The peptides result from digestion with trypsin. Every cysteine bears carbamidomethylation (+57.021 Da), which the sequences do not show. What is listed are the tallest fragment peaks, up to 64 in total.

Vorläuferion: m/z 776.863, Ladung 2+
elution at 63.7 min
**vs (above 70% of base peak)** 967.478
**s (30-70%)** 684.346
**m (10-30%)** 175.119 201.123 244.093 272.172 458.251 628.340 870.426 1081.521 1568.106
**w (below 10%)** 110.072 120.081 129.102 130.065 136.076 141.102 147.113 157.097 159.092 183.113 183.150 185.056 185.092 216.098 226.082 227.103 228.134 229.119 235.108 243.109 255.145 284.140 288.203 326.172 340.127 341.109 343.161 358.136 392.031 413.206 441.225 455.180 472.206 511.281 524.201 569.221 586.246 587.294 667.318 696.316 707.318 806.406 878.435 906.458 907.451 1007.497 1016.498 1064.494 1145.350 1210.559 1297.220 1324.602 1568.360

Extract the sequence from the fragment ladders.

Precursor m/z 776.863, charge 2+, neutral mass 1551.711 Da.

y ions: C-terminus first, starting mass water plus a proton (19.018):
y1 175.119: +156.101 = R
y2 272.172: +97.053 = P
y3 458.251: +186.079 = W
y4 587.294: +129.043 = E
y5 684.346: +97.052 = P
y6 870.426: +186.080 = W
y7 967.478: +97.052 = P
y8 1081.521: +114.043 = N
y9 1210.559: +129.038 = E
y10 1324.602: +114.043 = N
Final y -> MH+: 228.12 = maybe D + L/I, or E + V; order not shown

b-ion series, N-terminus onward, starting at 1.007 (a proton):
b2 229.119: +228.112 = maybe D + L/I, or E + V, or M + P; order not shown
b3 343.161: +114.042 = N
b4 472.206: +129.045 = E
b5 586.246: +114.040 = N

These singly charged ions give only part of the sequence: <gap 228.112>NENPWPEWPR.

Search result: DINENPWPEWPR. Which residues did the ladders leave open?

228.112 = DI (calculated 228.111)
Its calculated mass is 1551.711 Da, and the precursor gives 1551.711.

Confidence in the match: near certain, 99%
Fragment matches: W immonium 159.09, y1 175.12, a2 201.12, int NE-CO 216.10, int NE-H2O 226.08, int PE 227.10, int IN 228.13, b2 229.12, int NE 244.09, y2-NH3 255.15, y2 272.17, int PW 284.14, int NEN-H2O 340.13, b3 343.16, int NEN 358.14, y3-NH3 441.23, b4-NH3 455.18, y3 458.25, b4 472.21, b5-NH3 569.22, b5 586.25, y4 587.29, y5-NH3 667.32, y5 684.35, int PWPEW 696.32, y6 870.43, y7 967.48, y8-NH3 1064.49, y8 1081.52, y9 1210.56, y10 1324.60